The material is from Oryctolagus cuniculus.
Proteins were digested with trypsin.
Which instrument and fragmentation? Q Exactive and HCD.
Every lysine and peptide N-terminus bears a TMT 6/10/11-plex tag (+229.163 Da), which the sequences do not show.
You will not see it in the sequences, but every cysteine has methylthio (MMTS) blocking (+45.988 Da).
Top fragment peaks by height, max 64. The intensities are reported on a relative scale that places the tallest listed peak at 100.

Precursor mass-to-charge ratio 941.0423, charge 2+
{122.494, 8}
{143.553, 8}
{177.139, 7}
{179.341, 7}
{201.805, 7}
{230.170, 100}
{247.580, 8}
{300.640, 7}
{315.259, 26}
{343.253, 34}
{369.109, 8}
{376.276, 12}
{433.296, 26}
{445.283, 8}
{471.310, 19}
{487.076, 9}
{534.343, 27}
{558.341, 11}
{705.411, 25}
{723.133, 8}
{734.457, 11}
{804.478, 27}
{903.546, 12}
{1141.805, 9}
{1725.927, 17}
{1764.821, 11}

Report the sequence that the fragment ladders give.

The precursor at m/z 941.0423, charge 2+, has a neutral mass of 1880.070 Da.

y-ion series, C-terminus onward, starting at 19.018 (water plus a proton):
y1 376.276: +357.258 = K(+229.16)
y2 433.296: +57.020 = G
y3 534.343: +101.047 = T
y5 734.457: +200.114 = a gap that fits L/I + S, or T + V (order open)
End of the y ladder to MH+: 1146.62 = a gap, left open

b series, N-terminal residue first, counted from a proton (1.007):
b1 343.253: +342.246 = L/I with the terminal +229.16
b2 471.310: +128.057 = Q
b3 558.341: +87.031 = S
b4 705.411: +147.070 = F
b5 804.478: +99.067 = V
b6 903.546: +99.068 = V

Given the precursor mass, the b ion at 903.546 and the y ion at 734.457 break bonds that are 244.08 apart: a gap that fits D + E, or M(+15.99) + P (order open)

The steps fix LQSFVV<gap 244.08><gap 200.114>TGK, where a mass stands for residues that they leave open. Any L could be I.

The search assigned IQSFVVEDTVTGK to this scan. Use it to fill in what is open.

244.08 = ED (calculated 244.070)
200.114 = TV (calculated 200.116)
Peptide mass: 1880.066 Da (calculated).

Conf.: very strong
Fragment annotation:
intact tag 230.170
b1 343.253
b5 804.478
y3 534.343
y2 433.296
a1 315.259
b4 705.411
b2 471.310
b6 903.546
y1 376.276
b3 558.341
y5 734.457